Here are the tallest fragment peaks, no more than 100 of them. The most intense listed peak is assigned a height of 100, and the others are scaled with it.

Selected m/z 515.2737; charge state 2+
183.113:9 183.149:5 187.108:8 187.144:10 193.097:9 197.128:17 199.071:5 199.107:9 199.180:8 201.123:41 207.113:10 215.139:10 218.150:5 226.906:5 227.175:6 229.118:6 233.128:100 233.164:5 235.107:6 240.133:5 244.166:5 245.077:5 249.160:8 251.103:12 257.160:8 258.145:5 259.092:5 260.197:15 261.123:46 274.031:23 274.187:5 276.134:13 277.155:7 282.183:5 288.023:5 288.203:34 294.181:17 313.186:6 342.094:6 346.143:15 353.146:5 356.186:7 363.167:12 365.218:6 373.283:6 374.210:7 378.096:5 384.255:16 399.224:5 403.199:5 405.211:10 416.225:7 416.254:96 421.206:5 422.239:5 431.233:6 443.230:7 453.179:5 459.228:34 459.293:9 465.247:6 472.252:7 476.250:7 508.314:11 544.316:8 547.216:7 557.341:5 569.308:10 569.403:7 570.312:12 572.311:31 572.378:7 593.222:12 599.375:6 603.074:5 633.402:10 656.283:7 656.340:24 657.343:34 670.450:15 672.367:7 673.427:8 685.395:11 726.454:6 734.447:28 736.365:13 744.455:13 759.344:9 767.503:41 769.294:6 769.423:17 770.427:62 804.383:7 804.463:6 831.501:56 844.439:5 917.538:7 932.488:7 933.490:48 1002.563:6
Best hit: PYLSFQFK (prob. 99%)
Mods: none
Calculated monoisotopic mass: 1028.5331 Da
Error: -0.3 ppm
Cleavages seen: 6 of 7
Source protein: Sulfur oxidation protein SoxZ (soxZ, Q8KDM8)
Peptide ends: one end was not made by the enzyme
Residues whose order the peaks leave open: F7-K8
Peak annotations:
m/z 233.13: a2
m/z 261.12: b2
m/z 277.16: y2-NH3
m/z 294.18: y2
m/z 374.21: b3
m/z 405.21: y3-NH3
m/z 422.24: y3
m/z 443.23: b4-H2O
m/z 569.31: y4
m/z 656.34: y5
m/z 736.37: b6
m/z 769.42: y6
m/z 932.49: y7

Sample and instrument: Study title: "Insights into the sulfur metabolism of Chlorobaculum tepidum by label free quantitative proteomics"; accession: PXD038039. The sample was sourced from Chlorobaculum tepidum TLS. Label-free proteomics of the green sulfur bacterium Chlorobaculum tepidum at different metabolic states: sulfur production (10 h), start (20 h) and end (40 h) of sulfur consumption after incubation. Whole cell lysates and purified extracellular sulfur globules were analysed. Peptides were produced with trypsin as the protease. The peptide ions were fragmented by HCD.